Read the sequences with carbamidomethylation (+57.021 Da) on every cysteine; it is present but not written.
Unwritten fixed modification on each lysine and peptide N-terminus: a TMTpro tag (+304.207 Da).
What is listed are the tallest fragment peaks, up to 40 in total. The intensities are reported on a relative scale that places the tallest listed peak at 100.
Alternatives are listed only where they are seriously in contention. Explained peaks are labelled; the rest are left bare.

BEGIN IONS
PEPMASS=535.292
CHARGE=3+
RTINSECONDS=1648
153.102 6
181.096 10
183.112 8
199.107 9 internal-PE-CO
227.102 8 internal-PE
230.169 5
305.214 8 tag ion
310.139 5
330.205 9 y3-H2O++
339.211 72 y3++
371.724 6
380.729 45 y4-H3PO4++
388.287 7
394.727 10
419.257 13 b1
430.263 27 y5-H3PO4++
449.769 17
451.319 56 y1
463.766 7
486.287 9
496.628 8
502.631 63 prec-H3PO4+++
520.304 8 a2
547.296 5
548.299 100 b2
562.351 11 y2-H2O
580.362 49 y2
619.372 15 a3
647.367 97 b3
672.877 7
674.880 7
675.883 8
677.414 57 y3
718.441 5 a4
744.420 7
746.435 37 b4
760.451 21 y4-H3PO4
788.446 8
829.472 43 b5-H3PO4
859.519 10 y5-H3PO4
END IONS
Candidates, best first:
  NEVVT(ph)PEK (0.99)
PTMs: phosphorylation on T5
Calculated monoisotopic mass: 1602.8515 Da
Backbone bonds with an ion: 7 of 7
Protein's organism: Homo sapiens
Neutral mass: 1602.854 Da
Stretches of unproven order: none

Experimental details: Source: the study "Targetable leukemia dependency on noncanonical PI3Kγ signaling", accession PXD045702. Origin (species): Homo sapiens. Sample details: extract: phosphopeptide enrichment (Fe-NTA). The sample was digested using trypsin. MS/MS on Orbitrap Fusion Lumos, fragmentation by HCD.